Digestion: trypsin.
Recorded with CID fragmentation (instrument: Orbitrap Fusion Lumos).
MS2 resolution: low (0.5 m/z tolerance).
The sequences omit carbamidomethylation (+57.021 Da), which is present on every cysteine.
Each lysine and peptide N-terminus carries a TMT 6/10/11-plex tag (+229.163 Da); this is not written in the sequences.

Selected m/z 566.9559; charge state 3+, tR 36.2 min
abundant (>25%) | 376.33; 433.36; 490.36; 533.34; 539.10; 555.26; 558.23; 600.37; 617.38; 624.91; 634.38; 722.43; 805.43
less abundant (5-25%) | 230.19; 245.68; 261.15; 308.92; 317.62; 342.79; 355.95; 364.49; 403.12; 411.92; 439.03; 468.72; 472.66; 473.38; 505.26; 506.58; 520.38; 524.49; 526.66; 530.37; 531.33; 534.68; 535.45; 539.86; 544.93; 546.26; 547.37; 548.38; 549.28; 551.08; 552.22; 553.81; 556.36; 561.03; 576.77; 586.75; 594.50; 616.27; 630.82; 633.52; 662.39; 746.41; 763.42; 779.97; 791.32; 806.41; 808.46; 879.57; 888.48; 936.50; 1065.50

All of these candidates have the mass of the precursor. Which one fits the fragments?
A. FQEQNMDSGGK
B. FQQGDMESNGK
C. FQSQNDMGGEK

B fits best.

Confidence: confident, 99%
Matched peaks: y1 (376.33), b5 2+ (403.12), y2 (433.36), b6 2+ (468.72), b2 or y7 2+ (505.26), b7-H2O 2+ (524.49), y3-NH3 (530.37), b7 2+ (533.34), y3 (547.37), y3 iso1 (548.38), parent-H2O 3+ (561.03), b8 2+ (576.77), y4-NH3 (617.38), b9-H2O 2+ (624.91), y4 (634.38), y5-NH3 (746.41), y5 (763.42), b5 (805.43), b5 iso1 (806.41), b6 (936.50), b7 (1065.50)